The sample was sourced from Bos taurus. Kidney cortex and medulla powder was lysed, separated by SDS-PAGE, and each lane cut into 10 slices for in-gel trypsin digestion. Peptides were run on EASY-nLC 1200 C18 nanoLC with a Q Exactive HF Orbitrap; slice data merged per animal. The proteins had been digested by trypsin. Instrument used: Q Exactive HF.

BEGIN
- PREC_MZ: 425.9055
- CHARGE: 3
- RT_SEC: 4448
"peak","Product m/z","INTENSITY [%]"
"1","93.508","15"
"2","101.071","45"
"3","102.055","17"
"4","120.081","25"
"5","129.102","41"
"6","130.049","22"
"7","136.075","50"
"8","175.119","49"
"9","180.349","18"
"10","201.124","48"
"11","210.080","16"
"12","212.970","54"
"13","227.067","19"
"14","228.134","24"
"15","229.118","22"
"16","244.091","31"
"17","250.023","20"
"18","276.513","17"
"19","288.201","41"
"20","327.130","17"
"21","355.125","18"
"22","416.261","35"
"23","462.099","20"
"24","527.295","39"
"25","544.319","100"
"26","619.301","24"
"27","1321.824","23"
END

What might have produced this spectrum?
IDLNYLQQLR
Confidence in the match: near certain

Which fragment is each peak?
101.071 is imm(Q), 136.075 is imm(Y), 175.119 is y_1, 201.124 is a_2, 228.134 is internal-LN, 229.118 is b_2, 288.201 is y_2, 416.261 is y_3, 527.295 is y_4-NH3, 544.319 is y_4, 619.301 is b_5

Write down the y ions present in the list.
y1, y2, y3 and y4.

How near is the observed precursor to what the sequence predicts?
The error is -2.8 ppm relative to the theoretical m/z of 425.9067.

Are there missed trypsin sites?
Missed cleavages: none.

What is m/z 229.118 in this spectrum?
The peak at m/z 229.118 is assigned to b_2, which represents the first 2 residues (ID), charge 1+.